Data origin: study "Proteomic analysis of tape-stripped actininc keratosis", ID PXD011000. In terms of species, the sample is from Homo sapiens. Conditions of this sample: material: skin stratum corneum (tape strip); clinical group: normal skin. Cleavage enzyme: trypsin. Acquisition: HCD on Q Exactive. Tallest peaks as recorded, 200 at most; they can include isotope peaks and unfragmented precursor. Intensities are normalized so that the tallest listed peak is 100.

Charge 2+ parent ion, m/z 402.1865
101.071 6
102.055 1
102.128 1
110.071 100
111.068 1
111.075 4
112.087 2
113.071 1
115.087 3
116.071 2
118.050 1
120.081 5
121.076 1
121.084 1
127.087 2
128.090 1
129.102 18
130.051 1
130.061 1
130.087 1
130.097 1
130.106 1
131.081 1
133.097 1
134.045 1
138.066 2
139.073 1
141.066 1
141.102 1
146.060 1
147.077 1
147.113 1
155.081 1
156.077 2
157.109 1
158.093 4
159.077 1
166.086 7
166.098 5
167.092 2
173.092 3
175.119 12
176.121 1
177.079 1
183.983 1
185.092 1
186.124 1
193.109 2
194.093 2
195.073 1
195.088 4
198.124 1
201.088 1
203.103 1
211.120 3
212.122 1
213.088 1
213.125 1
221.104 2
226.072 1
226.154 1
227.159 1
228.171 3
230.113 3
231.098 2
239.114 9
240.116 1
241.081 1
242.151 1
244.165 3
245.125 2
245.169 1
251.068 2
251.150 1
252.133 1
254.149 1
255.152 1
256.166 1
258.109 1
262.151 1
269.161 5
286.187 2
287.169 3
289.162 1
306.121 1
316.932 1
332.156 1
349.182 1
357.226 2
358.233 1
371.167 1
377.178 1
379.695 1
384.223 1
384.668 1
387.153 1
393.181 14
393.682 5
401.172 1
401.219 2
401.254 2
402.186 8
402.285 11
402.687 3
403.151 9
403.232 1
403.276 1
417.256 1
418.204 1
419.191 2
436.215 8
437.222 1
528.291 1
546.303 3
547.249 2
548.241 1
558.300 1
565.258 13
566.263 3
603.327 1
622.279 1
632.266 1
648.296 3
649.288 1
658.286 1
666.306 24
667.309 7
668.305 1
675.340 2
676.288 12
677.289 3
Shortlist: {"HTESSSR": "98%"}
Modified residues: none; Theoretical neutral mass: 802.3569 Da; Mass error: +1.9 ppm; Bonds covered: 6 of 6; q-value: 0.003; Observed mass: 802.358 Da
Fragment ions: y1 (175.119), y2 (262.151), y3 (349.182), y4 (436.215), y5 (565.258), y6 (666.306), b2 (239.114), y1-H2O (157.109), y1-NH3 (158.093), y2-NH3 (245.125), y3-NH3 (332.156), y4-H2O (418.204), y4-NH3 (419.191), y5-H2O (547.249), y6-H2O (648.296), b2-H2O (221.104), b6-H2O(2+) (306.121), a2 (211.120), precursor-H2O(2+) (393.181), precursor(2+) (402.186), internal-TE-CO (203.103), internal-TE-H2O (213.088), internal-TE (231.098), E immonium (102.055), H immonium (110.071), R-NH3 immonium (112.087), H immonium iso1 (111.075), y1 iso1 (176.121), a2 iso1 (212.122), b2 iso1 (240.116), precursor-H2O(2+) iso1 (393.682), precursor(2+) iso1 (402.687), y4 iso1 (437.222), y5 iso1 (566.263), y6 iso1 (667.309)